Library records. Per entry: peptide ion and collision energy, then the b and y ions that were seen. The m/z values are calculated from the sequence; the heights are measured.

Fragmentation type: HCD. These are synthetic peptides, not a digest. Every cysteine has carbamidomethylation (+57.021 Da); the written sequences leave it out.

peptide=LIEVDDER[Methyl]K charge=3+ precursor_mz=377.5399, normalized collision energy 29
```text
147.113   140 (y1)
223.640   30 (y3^2)
227.175   90 (b2)
281.153   200 (y4^2)
317.230   140 (y2)
338.667   210 (y5^2)
388.201   250 (y6^2)
446.272   650 (y3)
452.722   180 (y7^2)
509.264   60 (y8^2)
561.299   380 (y4)
676.326   1000 (y5)
775.394   530 (y6)
904.437   240 (y7)
```

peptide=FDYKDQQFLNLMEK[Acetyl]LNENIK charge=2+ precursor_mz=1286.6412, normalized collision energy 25
```text
374.240   160 (y3)
503.282   70 (y4)
617.325   260 (y5)
669.288   210 (b5)
730.409   170 (y6)
797.346   80 (b6)
900.515   180 (y7)
925.405   250 (b7)
1029.557   220 (y8)
1072.473   90 (b8)
1074.062   90 (y17^2)
1155.594   1000 (y18^2)
1160.598   280 (y9)
1185.557   300 (b9)
1213.589   180 (b19^2)
1273.682   80 (y10)
1299.600   170 (b10)
1387.725   270 (y11)
1412.684   60 (b11)
1500.809   160 (y12)
1543.725   60 (b12)
1647.877   210 (y13)
```

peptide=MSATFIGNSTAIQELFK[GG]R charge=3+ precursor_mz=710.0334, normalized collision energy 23
```text
175.119   140 (y1)
219.080   220 (b2)
290.117   90 (b3)
391.165   130 (b4)
417.257   100 (y2)
538.233   130 (b5)
559.819   300 (y8^2)
564.325   200 (y3)
651.317   160 (b6)
653.859   210 (y10^2)
677.409   110 (y4)
739.392   1000 (y12^2)
795.934   650 (y13^2)
806.452   490 (y5)
869.468   540 (y14^2)
919.992   470 (y15^2)
934.510   330 (y6)
955.510   530 (y16^2)
999.026   350 (y17^2)
1047.595   90 (y7)
1118.632   260 (y8)
```

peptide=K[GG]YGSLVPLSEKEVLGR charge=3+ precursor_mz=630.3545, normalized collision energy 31
```text
136.074   20 (immonium Y)
175.119   30 (y1)
232.140   50 (y2)
345.224   40 (y3)
351.219   50 (y6^2)
381.711   10 (b6^2)
406.208   150 (b2)
415.740   10 (y7^2)
430.237   20 (b7^2)
444.293   100 (y4)
459.256   100 (y8^2)
463.230   40 (b3)
515.798   50 (y9^2)
550.262   30 (b4)
564.325   1000 (y10^2)
573.336   200 (y5)
613.859   130 (y11^2)
663.346   180 (b5)
670.401   30 (y12^2)
701.430   120 (y6)
713.917   60 (y13^2)
742.428   510 (y14^2)
762.414   330 (b6)
823.959   130 (y15^2)
830.473   100 (y7)
917.505   280 (y8)
972.551   20 (b8)
1030.589   80 (y9)
1127.642   670 (y10)
1226.710   20 (y11)
```

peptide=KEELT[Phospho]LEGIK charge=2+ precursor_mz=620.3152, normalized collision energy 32
```text
147.113   1000 (y1)
258.145   196 (b2)
260.197   137 (y2)
317.218   804 (y3)
387.187   177 (b3)
446.261   392 (y4)
500.271   196 (b4)
559.345   490 (y5)
740.359   78 (y6)
923.412   78 (b7)
980.434   177 (b8)
982.486   118 (y8)
1093.518   294 (b9)
1111.528   216 (y9)
```

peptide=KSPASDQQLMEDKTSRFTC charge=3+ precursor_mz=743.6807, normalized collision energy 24
```text
179.048   128 (y1)
216.134   179 (b2)
450.224   77 (y7^2)
507.737   77 (y8^2)
637.779   26 (y10^2)
670.298   51 (y5)
771.345   128 (y6)
822.379   77 (y13^2)
879.893   26 (y14^2)
899.440   26 (y7)
923.409   103 (y15^2)
958.927   77 (y16^2)
975.473   26 (b17^2)
1007.454   1000 (y17^2)
1050.970   513 (y18^2)
1143.510   26 (y9)
1274.550   26 (y10)
```

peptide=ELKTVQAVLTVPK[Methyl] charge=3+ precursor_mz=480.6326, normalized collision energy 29
```text
161.128   50 (y1)
258.181   720 (y2)
286.194   60 (y5^2)
350.205   20 (b6^2)
357.250   130 (y3)
385.724   50 (b7^2)
458.297   620 (y4)
472.277   10 (b4)
571.381   1000 (y5)
599.382   20 (y11^2)
670.450   210 (y6)
699.404   50 (b6)
741.487   200 (y7)
770.441   230 (b7)
869.509   60 (b8)
```

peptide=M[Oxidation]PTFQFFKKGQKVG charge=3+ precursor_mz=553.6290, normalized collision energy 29
```text
175.108   286 (y2)
245.095   428 (b2)
303.203   107 (y3)
308.692   143 (y6^2)
346.143   71 (b3)
372.740   107 (y7^2)
446.274   107 (y8^2)
488.283   250 (y5)
519.808   393 (y9^2)
583.838   179 (y10^2)
616.378   393 (y6)
657.372   500 (y11^2)
707.896   714 (y12^2)
742.890   107 (b12^2)
744.473   179 (y7)
756.422   1000 (y13^2)
768.339   107 (b6)
891.541   71 (y8)
915.407   71 (b7)
1038.609   107 (y9)
```

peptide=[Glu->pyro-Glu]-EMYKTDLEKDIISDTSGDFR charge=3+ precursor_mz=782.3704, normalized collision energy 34
```text
175.119   140 (y1)
322.187   1000 (y2)
494.236   50 (y4)
534.238   20 (b4)
560.771   10 (b9^2)
581.268   110 (y5)
618.284   570 (b10^2)
635.286   100 (b5)
674.826   100 (b11^2)
682.315   370 (y6)
731.368   20 (b12^2)
750.313   140 (b6)
797.342   190 (y7)
855.913   10 (y15^2)
863.397   70 (b7)
884.374   870 (y8)
906.437   30 (y16^2)
970.484   10 (y17^2)
992.439   100 (b8)
997.458   430 (y9)
1110.543   100 (y10)
1120.534   40 (b9)
1225.570   110 (y11)
1235.561   90 (b10)
1348.645   40 (b11)
1353.664   20 (y12)
```

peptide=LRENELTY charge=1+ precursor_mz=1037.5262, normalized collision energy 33
```text
270.192   195 (b2)
399.235   915 (b3)
513.278   378 (b4)
642.321   1000 (b5)
755.405   256 (b6)
856.452   585 (b7)
```